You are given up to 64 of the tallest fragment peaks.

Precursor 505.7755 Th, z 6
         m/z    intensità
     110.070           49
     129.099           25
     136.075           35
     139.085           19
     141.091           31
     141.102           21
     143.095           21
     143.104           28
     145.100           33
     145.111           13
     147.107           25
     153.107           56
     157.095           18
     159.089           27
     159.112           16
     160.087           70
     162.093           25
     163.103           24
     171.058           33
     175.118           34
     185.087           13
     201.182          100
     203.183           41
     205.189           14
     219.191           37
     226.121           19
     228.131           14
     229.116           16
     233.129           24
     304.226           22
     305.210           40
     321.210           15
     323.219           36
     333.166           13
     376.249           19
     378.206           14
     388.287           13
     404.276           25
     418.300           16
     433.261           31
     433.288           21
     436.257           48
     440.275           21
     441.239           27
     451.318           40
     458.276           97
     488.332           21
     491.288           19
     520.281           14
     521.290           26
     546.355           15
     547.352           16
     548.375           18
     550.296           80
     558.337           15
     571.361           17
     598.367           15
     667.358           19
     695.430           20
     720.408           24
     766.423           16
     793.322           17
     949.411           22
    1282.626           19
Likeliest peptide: [+304.2054]-MNLGVGAYRDDNGK[+304.2054]PYVLPSVR
P(correct): 0.90
Next best: none in contention
Modified residues: an iTRAQ 8-plex tag on the N-terminus and an iTRAQ 8-plex tag on K14; Molecular formula: C120[13C]14H217N37[15N]2O38S; Calculated mass: 3028.6378 Da; Precursor error: -9.4 ppm; Intensity explained: 19%; Backbone bonds with an ion: 6 of 21; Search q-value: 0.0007; Taxon: Mus musculus; Residues the ladder does not order: L3-G4, V5-V17, P19-V21
Peak identities: 458.276 = y4; 550.296 = b2; 436.257 = b1; 136.075 = imm. Y; 175.118 = y1; 720.408 = b4; 571.361 = y5

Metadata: Material from Mus musculus was analysed. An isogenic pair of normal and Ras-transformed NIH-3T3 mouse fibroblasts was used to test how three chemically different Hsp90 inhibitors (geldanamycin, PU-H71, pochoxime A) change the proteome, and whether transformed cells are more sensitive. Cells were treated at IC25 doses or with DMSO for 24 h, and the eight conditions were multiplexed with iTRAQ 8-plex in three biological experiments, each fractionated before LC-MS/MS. Recorded for this sample: material: cultured fibroblast cells; time: 24 h treatment; medium: DMEM with 10% fetal bovine serum; mixed in run: normal NIH-3T3 and Ras-transformed NIH-3T3 cells treated with vehicle (DMSO), geldanamycin, PU-H71 or pochoxime A. Protein cleavage by trypsin. Mass spectrometer used: TripleTOF 5600.